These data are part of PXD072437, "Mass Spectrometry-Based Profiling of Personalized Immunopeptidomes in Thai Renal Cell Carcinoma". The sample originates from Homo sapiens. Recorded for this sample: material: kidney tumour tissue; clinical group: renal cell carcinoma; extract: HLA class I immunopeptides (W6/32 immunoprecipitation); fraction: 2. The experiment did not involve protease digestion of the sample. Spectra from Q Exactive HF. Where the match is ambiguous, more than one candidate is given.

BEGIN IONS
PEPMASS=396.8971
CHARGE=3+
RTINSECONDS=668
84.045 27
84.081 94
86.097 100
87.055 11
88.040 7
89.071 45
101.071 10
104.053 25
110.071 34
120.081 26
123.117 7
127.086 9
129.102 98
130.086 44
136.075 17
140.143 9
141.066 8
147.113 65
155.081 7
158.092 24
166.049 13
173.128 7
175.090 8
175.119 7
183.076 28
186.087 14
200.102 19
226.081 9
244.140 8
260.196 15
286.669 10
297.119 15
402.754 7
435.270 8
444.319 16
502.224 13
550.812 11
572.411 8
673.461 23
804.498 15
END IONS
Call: AQNAMTKALLK (0.99)
Molecular formula: C51H93N15O15S
Theoretical neutral mass: 1187.6696 Da
Mass error: -0.1 ppm
Bond coverage: 7 of 10
Species: Homo sapiens
Precursor neutral mass: 1187.669 Da
Assignments: Q-NH3 immonium at 84.045, K-NH3 immonium at 84.081, L/I immonium at 86.097, N immonium at 87.055, Q immonium at 101.071, M immonium at 104.053, y1-H2O at 129.102, y1-NH3 at 130.086, y1 at 147.113, int(NA-CO) at 158.092, b2-NH3 at 183.076, int(NA) at 186.087, b2 at 200.102, y2 at 260.196, b3-NH3 at 297.119, y7++ at 402.754, y4 at 444.319, y10-NH3++ at 550.812, y5 at 572.411, y6 at 673.461, y7 at 804.498